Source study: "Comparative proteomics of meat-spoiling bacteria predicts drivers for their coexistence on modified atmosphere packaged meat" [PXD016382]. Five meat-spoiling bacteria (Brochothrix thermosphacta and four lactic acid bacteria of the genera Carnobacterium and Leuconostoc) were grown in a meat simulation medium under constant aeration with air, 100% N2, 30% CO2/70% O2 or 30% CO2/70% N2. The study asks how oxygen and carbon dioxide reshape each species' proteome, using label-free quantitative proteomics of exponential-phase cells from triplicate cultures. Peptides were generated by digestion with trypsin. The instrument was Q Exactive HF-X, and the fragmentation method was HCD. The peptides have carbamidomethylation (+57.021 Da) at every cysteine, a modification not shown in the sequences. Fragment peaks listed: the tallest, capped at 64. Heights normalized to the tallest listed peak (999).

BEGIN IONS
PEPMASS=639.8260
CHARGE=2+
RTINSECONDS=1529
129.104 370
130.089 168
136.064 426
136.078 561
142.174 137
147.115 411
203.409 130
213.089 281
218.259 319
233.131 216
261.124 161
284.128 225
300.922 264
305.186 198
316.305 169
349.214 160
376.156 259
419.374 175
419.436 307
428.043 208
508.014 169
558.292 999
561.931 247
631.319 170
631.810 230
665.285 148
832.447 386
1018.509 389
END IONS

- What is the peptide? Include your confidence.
  YPDAPKEETTK 0.99

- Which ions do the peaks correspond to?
  558.292 = y10++, 136.078 = immonium Y, 147.115 = y1, 1018.509 = y9, 832.447 = y7, 129.104 = y1-H2O, 213.089 = int. PD, 376.156 = b3, 284.128 = int. PDA, 233.131 = a2, 631.319 = prec-NH3++, 130.089 = y1-NH3, 261.124 = b2, 349.214 = y3